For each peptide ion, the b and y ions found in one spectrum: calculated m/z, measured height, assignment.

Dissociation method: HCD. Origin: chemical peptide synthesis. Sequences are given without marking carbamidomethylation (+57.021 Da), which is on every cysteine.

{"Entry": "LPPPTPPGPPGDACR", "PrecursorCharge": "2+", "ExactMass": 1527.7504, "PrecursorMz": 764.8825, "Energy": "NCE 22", "mz": [175.119, 211.144, 308.197, 406.187, 506.297, 512.237, 611.288, 659.814, 708.340, 757.424, 772.341, 926.415, 1023.468, 1123.578, 1221.568, 1318.621], "intensity": [16, 166, 36, 64, 95, 49, 13, 1000, 556, 15, 10, 15, 136, 51, 58, 281], "assignment": ["y(1)", "b(2)", "b(3)", "y(3)", "b(5)", "y(10)(2+)", "y(12)(2+)", "y(13)(2+)", "y(14)(2+)", "b(8)", "y(7)", "y(9)", "y(10)", "b(12)", "y(12)", "y(13)"]}

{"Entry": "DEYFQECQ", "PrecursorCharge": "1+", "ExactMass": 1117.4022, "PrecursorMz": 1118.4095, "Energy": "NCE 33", "mz": [147.076, 245.077, 307.107, 408.140, 436.150, 555.209, 564.208, 683.267, 711.277, 812.310, 874.340], "intensity": [421, 1000, 625, 831, 58, 114, 44, 33, 21, 44, 5], "assignment": ["y(1)", "b(2)", "y(2)", "b(3)", "y(3)", "b(4)", "y(4)", "b(5)", "y(5)", "b(6)", "y(6)"]}

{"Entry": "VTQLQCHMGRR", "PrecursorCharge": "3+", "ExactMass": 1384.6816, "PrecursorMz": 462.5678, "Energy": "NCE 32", "mz": [175.119, 201.123, 328.674, 329.182, 408.689, 472.719, 519.282, 529.261, 593.290, 643.814, 656.341], "intensity": [234, 99, 27, 22, 100, 186, 21, 557, 765, 1000, 24], "assignment": ["y(1)", "b(2)", "y(5)(2+)", "b(3)", "y(6)(2+)", "y(7)(2+)", "y(4)", "y(8)(2+)", "y(9)(2+)", "y(10)(2+)", "y(5)"]}

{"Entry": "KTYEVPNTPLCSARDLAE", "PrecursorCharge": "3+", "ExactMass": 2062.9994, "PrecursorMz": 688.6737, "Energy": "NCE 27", "mz": [148.060, 219.098, 230.150, 359.692, 416.714, 447.209, 461.208, 467.237, 515.764, 517.750, 522.256, 566.277, 603.310, 616.801, 621.324, 652.321, 674.347, 718.377, 722.348, 761.379, 771.883, 809.406, 832.420, 836.404, 866.920, 921.409, 923.462, 933.468, 958.980, 1034.494, 1131.546, 1143.604, 1232.594], "intensity": [702, 402, 39, 31, 35, 14, 91, 280, 68, 18, 103, 1000, 225, 119, 967, 34, 164, 54, 437, 490, 37, 45, 379, 24, 319, 862, 457, 604, 477, 233, 527, 58, 23], "assignment": ["y(1)", "y(2)", "b(2)", "b(6)(2+)", "b(7)(2+)", "y(4)", "y(8)(2+)", "b(8)(2+)", "b(9)(2+)", "y(9)(2+)", "b(4)", "y(10)(2+)", "y(5)", "y(11)(2+)", "b(5)", "b(11)(2+)", "y(6)", "b(6)", "y(13)(2+)", "y(7)", "y(14)(2+)", "b(14)(2+)", "b(7)", "y(15)(2+)", "b(15)(2+)", "y(8)", "b(16)(2+)", "b(8)", "b(17)(2+)", "y(9)", "y(10)", "b(10)", "y(11)"]}

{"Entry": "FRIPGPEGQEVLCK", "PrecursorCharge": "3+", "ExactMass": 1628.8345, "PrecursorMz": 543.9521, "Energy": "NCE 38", "mz": [147.113, 209.134, 257.660, 260.152, 286.171, 304.177, 307.143, 324.673, 334.698, 399.219, 417.261, 420.228, 427.730, 491.759, 514.314, 519.296, 530.261, 556.280, 571.335, 605.814, 607.298, 648.339, 668.388, 741.890, 776.397, 797.430, 833.419, 854.452, 962.461, 982.510, 1059.514, 1111.553, 1116.535], "intensity": [81, 3, 3, 4, 21, 239, 456, 2, 51, 25, 179, 268, 18, 5, 13, 134, 24, 11, 1000, 3, 10, 130, 10, 2, 23, 113, 103, 58, 29, 24, 3, 25, 8], "assignment": ["y(1)", "b(3)(2+)", "b(4)(2+)", "y(4)(2+)", "b(5)(2+)", "b(2)", "y(2)", "y(5)(2+)", "b(6)(2+)", "b(7)(2+)", "b(3)", "y(3)", "b(8)(2+)", "b(9)(2+)", "b(4)", "y(4)", "y(9)(2+)", "b(10)(2+)", "b(5)", "b(11)(2+)", "y(11)(2+)", "y(5)", "b(6)", "y(13)(2+)", "y(6)", "b(7)", "y(7)", "b(8)", "y(8)", "b(9)", "y(9)", "b(10)", "y(10)"]}